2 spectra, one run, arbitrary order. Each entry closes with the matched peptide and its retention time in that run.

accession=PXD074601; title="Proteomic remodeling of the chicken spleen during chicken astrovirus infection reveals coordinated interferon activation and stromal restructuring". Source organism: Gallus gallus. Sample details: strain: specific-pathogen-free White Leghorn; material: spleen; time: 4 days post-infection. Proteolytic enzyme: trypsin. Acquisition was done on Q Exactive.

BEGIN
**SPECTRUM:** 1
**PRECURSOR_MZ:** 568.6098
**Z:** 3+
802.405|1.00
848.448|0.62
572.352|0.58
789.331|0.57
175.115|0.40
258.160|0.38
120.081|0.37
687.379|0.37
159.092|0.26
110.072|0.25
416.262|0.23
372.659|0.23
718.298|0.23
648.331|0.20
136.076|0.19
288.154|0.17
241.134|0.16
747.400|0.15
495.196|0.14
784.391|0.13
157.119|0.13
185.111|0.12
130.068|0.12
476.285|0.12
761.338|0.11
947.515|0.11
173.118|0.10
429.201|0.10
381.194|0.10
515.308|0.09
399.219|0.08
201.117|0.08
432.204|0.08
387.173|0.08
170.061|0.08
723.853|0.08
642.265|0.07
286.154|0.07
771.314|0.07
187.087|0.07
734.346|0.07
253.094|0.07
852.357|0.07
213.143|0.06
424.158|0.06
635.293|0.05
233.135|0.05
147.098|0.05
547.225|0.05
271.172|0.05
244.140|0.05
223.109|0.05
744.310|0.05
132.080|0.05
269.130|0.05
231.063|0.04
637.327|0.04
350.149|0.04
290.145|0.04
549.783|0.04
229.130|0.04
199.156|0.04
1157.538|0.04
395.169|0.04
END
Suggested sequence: FFHN[+0.9840]GNAIDDGVQIR
Match confidence: 0.90
Also possible: FFHNGN[+0.9840]AIDDGVQIR [0.10]
The fragments leave the site open.
Fragment annotation (top candidate):
ion	m/z
H immonium	110.072
F immonium	120.081
int DD	231.063
int HN[+0.9840]	253.094
b7^2	395.169
y3	416.262
int HN[+0.9840]GN	424.158
b3	432.204
b4	547.225
y5	572.352
y6	687.379
b6	718.298
a7	761.338
b7-18	771.314
y7-18	784.391
b7	789.331
y7	802.405
RT: 77.5 min

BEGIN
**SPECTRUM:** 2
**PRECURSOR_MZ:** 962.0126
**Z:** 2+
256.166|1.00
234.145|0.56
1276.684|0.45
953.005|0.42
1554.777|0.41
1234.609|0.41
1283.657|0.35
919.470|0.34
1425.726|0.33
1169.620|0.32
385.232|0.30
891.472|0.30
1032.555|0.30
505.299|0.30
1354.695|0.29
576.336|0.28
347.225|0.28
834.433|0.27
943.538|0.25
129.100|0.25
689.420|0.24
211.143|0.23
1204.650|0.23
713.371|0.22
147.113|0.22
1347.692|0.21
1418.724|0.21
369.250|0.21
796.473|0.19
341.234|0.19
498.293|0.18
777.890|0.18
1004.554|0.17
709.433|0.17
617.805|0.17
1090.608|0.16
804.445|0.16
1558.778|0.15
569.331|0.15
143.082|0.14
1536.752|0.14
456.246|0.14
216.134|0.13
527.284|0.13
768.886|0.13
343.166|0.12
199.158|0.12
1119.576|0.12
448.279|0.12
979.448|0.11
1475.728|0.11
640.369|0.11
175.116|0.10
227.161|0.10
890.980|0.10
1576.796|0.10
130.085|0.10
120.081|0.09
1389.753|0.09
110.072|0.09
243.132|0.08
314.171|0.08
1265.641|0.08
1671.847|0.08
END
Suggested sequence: AALIEAANHIDDIAGTLSK
Match confidence: 0.99
Fragment annotation:
ion	m/z
H immonium	110.072
y1-17	130.085
b2	143.082
y1	147.113
y2-18	216.134
y2	234.145
int IE	243.132
b3	256.166
int IEA	314.171
y3	347.225
b4	369.250
y4	448.279
b5	498.293
y5	505.299
b6	569.331
y6	576.336
b12^2	617.805
b7	640.369
y7	689.420
y14^2	713.371
y15-18^2	768.886
y15^2	777.890
y8	804.445
y16^2	834.433
y17^2	890.980
b9	891.472
y9	919.470
parent-18^2	953.005
b10	1004.554
y10	1032.555
b11	1119.576
y11	1169.620
b12	1234.609
y12-18	1265.641
y12	1283.657
b13	1347.692
y13	1354.695
b14	1418.724
y14	1425.726
y15-18	1536.752
y15	1554.777
b16-18	1558.778
b16	1576.796
RT: 150.3 min